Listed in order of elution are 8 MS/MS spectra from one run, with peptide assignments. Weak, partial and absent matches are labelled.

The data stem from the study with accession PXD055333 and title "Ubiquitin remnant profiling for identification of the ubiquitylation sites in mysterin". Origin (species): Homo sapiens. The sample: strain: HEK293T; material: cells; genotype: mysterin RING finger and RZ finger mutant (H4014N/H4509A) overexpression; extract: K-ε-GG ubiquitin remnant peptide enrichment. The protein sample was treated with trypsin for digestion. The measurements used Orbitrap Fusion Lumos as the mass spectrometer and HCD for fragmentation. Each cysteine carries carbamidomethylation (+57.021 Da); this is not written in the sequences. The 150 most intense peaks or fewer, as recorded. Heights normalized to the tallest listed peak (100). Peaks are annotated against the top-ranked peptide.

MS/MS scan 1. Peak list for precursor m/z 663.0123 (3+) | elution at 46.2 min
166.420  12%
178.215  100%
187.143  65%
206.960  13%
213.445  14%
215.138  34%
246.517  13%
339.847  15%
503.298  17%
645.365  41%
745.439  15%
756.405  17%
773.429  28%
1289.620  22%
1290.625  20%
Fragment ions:
503.298  y3
645.365  y5
773.429  y6
1289.620  y11
215.138  b2
756.405  y6-17
187.143  a2
1290.625  y11 isotope
Candidate sequences:
- TIAQGNLSNTDVQAAK(+114.04)NK - high
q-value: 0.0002 | Species: Homo sapiens | Stretches of unproven order: T1-I2, A3-L7, S8-V12, K16-K18

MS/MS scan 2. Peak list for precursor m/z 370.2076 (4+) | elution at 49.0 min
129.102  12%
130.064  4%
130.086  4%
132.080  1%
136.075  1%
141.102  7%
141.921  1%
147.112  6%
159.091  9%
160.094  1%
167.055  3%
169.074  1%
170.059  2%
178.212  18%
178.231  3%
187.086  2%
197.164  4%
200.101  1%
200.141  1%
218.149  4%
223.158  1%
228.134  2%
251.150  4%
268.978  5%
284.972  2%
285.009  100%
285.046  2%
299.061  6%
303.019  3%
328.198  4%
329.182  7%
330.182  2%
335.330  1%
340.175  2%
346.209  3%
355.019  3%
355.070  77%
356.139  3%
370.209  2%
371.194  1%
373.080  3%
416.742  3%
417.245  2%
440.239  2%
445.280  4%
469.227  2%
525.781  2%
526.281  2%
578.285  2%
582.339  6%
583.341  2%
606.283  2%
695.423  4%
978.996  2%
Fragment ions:
147.112  y1
218.149  y2
346.209  y3
445.280  y4
582.339  y5
695.423  y6
416.742  y7^2
525.781  y9^2
129.102  y1-18
130.086  y1-17
200.141  y2-18
328.198  y3-18
329.182  y3-17
440.239  b7-17^2
370.209  precursor^4
159.091  immonium W
160.094  immonium W isotope
417.245  y7^2 isotope
526.281  y9^2 isotope
583.341  y5 isotope
Candidate sequences:
- KLWSMHLHVQAK - very high
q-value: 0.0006 | Species: Homo sapiens | Stretches of unproven order: K1-W3, S4-M5

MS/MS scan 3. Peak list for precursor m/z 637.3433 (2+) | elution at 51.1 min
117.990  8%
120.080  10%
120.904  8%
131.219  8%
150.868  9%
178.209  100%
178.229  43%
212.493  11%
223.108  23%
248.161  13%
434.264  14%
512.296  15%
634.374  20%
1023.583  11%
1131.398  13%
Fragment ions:
248.161  y2
434.264  y4
634.374  y6
1023.583  y8
512.296  y8^2
223.108  a2
120.080  immonium F
Candidate sequences:
- SYFK(+114.04)SISVTK - high
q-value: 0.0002 | Species: Homo sapiens | Stretches of unproven order: S1-Y2, F3-K4, S5-I6, S7-V8, T9-K10

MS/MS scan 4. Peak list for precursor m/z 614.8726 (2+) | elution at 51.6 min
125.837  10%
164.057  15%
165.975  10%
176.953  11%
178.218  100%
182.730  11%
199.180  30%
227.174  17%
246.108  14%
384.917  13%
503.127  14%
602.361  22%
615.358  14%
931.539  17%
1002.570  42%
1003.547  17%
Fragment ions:
602.361  y5
931.539  y7
1002.570  y8
227.174  b2
199.180  a2
Candidate sequences:
- LLASK(+114.04)SLLNR - high
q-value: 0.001 | Species: Homo sapiens | Stretches of unproven order: S4-K5, S6-R10

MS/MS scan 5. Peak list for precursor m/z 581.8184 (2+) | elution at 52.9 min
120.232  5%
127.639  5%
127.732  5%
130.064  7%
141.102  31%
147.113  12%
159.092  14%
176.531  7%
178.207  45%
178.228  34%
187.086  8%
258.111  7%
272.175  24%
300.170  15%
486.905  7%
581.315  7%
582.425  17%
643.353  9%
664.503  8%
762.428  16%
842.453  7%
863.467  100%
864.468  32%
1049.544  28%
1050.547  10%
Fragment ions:
147.113  y1
863.467  y6
1049.544  y7
300.170  b2
272.175  a2
159.092  immonium W
864.468  y6 isotope
1050.547  y7 isotope
Candidate sequences:
- IWTEK(+114.04)IMK - high
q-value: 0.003 | Species: Homo sapiens | Stretches of unproven order: T3-M7

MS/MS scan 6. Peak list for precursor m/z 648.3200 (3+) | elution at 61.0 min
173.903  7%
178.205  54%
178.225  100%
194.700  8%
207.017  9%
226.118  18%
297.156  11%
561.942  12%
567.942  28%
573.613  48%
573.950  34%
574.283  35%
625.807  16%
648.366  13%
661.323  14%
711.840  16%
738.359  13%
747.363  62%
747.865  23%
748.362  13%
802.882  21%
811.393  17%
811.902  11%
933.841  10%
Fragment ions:
625.807  y9^2
661.323  y10^2
711.840  y11^2
747.363  y12^2
811.393  y13^2
573.613  y14^3
738.359  y12-18^2
802.882  y13-17^2
297.156  int(PQA)
573.950  y14^3 isotope
574.283  y14^3 2nd isotope
747.865  y12^2 isotope
748.362  y12^2 2nd isotope
811.902  y13^2 isotope
Candidate sequences:
- (-17.03)-QIPQATASMKDGK(+114.04)WER - low
- (-17.03)-QIPQATASMK(+114.04)DGKWER - low
Positional isomers that this scan does not fully resolve.
Species: Homo sapiens

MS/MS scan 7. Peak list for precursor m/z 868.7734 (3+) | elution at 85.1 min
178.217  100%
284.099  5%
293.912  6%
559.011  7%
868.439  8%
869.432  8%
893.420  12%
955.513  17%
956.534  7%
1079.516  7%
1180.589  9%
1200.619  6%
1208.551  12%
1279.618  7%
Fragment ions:
893.420  y8
1079.516  y10
1208.551  y11
1279.618  y12
955.513  b8
Candidate sequences:
- TVNREELLK(+114.04)QAESVMQDLGSSR - low

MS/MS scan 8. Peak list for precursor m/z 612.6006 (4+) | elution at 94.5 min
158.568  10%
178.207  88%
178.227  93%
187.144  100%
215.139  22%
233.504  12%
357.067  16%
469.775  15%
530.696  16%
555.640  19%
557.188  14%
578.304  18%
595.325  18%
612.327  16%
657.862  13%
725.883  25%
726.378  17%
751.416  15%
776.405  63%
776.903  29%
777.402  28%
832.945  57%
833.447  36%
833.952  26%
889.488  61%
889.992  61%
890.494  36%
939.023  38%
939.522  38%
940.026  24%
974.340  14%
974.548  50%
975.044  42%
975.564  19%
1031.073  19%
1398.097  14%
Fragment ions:
595.325  y10^2
725.883  y12^2
776.405  y13^2
832.945  y14^2
555.640  y14^3
889.488  y15^2
939.023  y16^2
974.548  y17^2
1031.073  y18^2
215.139  b2
187.144  a2
776.903  y13^2 isotope
777.402  y13^2 2nd isotope
833.447  y14^2 isotope
833.952  y14^2 2nd isotope
889.992  y15^2 isotope
890.494  y15^2 2nd isotope
939.522  y16^2 isotope
940.026  y16^2 2nd isotope
975.044  y17^2 isotope
Candidate sequences:
- TLTAIAVILTNFHDGRPLPIER - high
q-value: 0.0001 | Species: Homo sapiens | Stretches of unproven order: T1-L2, T3-A4, N11-F12, H13-R22